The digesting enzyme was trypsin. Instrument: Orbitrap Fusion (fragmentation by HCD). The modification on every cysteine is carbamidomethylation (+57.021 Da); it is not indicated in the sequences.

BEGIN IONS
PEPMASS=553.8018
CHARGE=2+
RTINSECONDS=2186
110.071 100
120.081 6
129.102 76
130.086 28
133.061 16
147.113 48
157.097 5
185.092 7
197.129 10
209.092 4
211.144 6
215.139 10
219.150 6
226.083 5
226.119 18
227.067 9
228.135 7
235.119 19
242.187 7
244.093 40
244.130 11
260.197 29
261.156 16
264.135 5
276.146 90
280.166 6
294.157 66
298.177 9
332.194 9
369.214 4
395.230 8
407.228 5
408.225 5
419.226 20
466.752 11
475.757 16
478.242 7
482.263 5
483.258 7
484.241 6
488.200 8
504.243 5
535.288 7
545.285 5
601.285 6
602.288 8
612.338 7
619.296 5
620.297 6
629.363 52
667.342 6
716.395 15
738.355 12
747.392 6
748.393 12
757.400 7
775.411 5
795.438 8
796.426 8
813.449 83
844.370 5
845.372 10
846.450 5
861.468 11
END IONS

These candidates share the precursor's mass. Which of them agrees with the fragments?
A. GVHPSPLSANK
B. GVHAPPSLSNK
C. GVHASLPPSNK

Answer: A
Match counts for b and y ions: 14 for A, 8 for B and 8 for C.

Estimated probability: 99%
Fragment annotation: 110.071 -> imm(H); 276.146 -> b3-H2O; 813.449 -> y8; 129.102 -> a2; 294.157 -> b3; 629.363 -> y6; 147.113 -> y1; 130.086 -> y1-NH3; 419.226 -> y4; 235.119 -> internal HP; 475.757 -> y9^2; 261.156 -> y2; 716.395 -> y7; 244.130 -> y2-NH3; 466.752 -> y9-H2O^2; 298.177 -> internal SPL; 332.194 -> y3; 395.230 -> internal PSPL; 796.426 -> y8-NH3; 795.438 -> y8-H2O; 478.242 -> b5; 757.400 -> b8-H2O; 483.258 -> internal PLSAN; 612.338 -> y6-NH3; 185.092 -> internal PS; 280.166 -> internal SPL-H2O; 211.144 -> internal PL; 846.450 -> b9; 482.263 -> internal PSPLS; 157.097 -> b2; 407.228 -> y8^2; 545.285 -> precursor-NH3^2; 775.411 -> b8; 369.214 -> internal PLSA